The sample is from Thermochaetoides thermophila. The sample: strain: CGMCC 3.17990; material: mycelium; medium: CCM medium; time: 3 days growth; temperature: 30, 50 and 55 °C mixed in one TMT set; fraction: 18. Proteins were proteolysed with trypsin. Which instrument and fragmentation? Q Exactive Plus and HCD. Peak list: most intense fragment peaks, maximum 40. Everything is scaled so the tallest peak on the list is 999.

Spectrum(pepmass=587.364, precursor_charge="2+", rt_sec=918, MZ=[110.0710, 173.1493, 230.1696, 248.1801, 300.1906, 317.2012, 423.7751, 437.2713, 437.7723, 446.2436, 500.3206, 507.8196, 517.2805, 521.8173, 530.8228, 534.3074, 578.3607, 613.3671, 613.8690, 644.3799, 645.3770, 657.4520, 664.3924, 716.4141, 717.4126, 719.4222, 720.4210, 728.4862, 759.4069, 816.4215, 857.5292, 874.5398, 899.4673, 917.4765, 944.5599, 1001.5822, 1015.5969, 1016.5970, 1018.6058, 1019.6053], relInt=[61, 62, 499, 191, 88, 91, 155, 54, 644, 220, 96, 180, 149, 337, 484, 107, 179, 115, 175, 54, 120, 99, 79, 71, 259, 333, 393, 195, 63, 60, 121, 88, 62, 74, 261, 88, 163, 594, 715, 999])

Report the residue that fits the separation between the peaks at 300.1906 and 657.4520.
The spacing comes out at 357.2614. That corresponds to lysine (K) with a TMT 6/10/11-plex tag, residue mass 357.2579.

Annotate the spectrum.
300.1906 y3 +PAL; 657.4520 y4 +K(tmt); 728.4862 y5 +A; 857.5292 y6 +E; 317.2012 b1 +(tmt)-S; 446.2436 b2 +E; 517.2805 b3 +A; 874.5398 b4 +K(tmt); 437.7723 b4²⁺; 521.8173 b6²⁺ +PA; 578.3607 precursor-H2O²⁺; 230.1696 tag ion

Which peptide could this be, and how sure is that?
(tmt)-SEAK(tmt)PAL
Conf.: almost certain

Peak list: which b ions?
b1, b2, b3, b4 and b6.